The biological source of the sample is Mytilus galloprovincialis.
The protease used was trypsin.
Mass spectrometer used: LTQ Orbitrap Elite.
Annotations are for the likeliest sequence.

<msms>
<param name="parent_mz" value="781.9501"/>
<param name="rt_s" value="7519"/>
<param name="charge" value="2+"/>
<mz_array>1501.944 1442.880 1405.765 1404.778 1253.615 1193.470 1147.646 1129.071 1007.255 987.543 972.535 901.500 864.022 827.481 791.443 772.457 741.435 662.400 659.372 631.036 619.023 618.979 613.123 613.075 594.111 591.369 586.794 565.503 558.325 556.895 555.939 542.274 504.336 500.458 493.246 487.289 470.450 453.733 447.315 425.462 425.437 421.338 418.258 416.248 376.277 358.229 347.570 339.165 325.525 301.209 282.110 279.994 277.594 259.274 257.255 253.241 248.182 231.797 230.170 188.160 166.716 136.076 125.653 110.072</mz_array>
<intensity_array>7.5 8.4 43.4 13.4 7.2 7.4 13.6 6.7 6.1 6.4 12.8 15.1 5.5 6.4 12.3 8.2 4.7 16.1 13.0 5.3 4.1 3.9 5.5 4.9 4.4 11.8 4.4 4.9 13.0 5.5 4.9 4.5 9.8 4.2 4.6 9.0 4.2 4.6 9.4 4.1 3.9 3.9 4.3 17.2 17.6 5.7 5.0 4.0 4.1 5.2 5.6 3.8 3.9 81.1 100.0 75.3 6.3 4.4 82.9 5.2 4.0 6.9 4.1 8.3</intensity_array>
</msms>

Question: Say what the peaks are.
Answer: 376.277 y1 +K(tmt) | 447.315 y2 +A | 504.336 y3 +G | 591.369 y4 +S | 662.400 y5 +A | 791.443 y6 +E | 1147.646 y10 | 416.248 b1 +(tmt)-W | 487.289 b2 +A | 558.325 b3 +A | 659.372 b4 +T | 772.457 b5 +L | 901.500 b6 +E | 972.535 b7 +A | 230.170 intact tag

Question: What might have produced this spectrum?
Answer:
- (tmt)-WAATLEASGAK(tmt) (prob. 99%)